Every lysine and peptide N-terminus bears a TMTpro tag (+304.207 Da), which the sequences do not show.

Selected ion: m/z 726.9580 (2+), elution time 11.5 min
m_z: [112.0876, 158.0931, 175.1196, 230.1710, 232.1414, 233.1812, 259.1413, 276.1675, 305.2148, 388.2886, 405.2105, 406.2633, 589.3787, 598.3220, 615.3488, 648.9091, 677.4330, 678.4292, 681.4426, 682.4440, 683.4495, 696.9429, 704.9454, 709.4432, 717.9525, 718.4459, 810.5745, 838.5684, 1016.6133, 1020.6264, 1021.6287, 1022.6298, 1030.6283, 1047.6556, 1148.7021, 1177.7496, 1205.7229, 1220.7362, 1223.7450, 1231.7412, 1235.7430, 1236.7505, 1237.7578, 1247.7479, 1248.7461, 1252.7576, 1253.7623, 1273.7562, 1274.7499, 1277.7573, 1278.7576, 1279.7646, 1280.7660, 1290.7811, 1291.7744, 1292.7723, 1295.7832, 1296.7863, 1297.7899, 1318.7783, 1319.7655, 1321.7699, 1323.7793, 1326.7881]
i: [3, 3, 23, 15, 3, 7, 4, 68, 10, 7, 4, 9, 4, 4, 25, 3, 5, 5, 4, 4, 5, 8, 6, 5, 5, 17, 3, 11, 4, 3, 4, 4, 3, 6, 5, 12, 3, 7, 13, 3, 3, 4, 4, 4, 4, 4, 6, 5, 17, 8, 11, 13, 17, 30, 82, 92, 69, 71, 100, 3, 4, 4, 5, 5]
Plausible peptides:
  TKPLETR (near certain, 99%)
Chemical formula: C52[13C]14H115N13[15N]4O18; Error: +3.9 ppm; Explained intensity: 24%; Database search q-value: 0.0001; Observed mass: 1451.901 Da; Residues whose order the peaks leave open: P3-L4
Fragment annotation:
- 276.17: y2
- 615.35: y5
- 175.12: y1
- 718.45: p-NH3^2
- 1177.75: b5
- 838.57: b2
- 305.21: tag ion
- 406.26: b1
- 1047.66: y6
- 717.95: p-H2O^2
- 259.14: y2-NH3
- 598.32: y5-NH3
- 589.38: b5^2
- 405.21: y3
- 158.09: y1-NH3
- 810.57: a2
- 1030.63: y6-NH3
- 112.09: Imm-R-NH3

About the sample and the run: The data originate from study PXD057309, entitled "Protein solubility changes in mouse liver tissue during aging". Sample species: Mus musculus. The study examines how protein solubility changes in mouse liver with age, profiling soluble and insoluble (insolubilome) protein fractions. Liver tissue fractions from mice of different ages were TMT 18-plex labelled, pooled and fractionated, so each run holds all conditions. Sample details: run type: fraction series; material: liver; fraction: 48. Proteins were proteolysed with trypsin. Mass spectrometer: Orbitrap Exploris 480. Fragmentation method: HCD.